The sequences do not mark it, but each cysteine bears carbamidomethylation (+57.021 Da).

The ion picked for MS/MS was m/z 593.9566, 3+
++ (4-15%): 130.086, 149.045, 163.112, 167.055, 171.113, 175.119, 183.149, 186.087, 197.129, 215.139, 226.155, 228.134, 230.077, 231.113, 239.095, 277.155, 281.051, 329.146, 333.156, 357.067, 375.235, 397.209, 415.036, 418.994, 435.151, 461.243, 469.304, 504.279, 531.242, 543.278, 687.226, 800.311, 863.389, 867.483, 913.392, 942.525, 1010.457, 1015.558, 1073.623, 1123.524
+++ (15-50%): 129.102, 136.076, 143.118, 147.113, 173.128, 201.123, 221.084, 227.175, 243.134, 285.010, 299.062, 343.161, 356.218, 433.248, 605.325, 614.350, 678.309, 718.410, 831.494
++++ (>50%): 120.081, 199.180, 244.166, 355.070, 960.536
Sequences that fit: {"SLLNDVQFGQFGDDPK": "99%"}
Mods: none
Monoisotopic mass: 1778.8475 Da
Precursor error: +0.2 ppm
Cleavages seen: 8 of 15
Organism: Homo sapiens
Fragment ions: y1 +K (147.113), y2 +P (244.166), y5 +GDD (531.242), y6 +F (678.309), y8 +GQ (863.389), y9 +F (1010.457), b2 +SL (201.123), b5 +LND (543.278), y1-H2O (129.102), y1-NH3 (130.086), y2-H2O (226.155), a2 (173.128), int. NDV (329.146), int. QFG (333.156), int. LND (343.161), int. FGDD (435.151), imm. F (120.081)

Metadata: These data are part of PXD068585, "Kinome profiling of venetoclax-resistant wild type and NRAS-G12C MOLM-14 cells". The sample under study is from Homo sapiens. The sample: strain: MOLM-14; material: cells; genotype: NRAS G12C; extract: multiplexed kinase inhibitor bead enrichment. enzyme=trypsin. Mass spectrometer Q Exactive HF, fragmentation HCD.